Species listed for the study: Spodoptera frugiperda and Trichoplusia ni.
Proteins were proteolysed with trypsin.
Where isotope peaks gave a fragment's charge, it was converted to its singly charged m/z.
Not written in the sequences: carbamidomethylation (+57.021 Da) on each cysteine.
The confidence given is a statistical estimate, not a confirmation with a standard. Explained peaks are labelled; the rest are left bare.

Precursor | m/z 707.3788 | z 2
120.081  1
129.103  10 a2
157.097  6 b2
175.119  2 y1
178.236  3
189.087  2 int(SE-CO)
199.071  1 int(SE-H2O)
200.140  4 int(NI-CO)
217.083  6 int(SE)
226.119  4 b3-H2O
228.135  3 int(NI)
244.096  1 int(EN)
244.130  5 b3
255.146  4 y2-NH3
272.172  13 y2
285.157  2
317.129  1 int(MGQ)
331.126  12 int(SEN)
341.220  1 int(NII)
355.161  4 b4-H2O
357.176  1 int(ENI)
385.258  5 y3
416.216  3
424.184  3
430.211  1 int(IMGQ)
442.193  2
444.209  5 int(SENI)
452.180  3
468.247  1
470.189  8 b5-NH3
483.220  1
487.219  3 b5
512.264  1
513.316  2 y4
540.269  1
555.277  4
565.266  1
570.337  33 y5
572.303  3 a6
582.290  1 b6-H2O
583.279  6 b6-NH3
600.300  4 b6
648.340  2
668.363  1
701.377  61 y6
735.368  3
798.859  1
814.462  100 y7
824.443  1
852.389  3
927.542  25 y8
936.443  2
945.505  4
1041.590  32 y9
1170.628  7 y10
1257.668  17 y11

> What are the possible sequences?
GVSENIIMGQLPR
P(correct): 99%
Close rivals: nothing close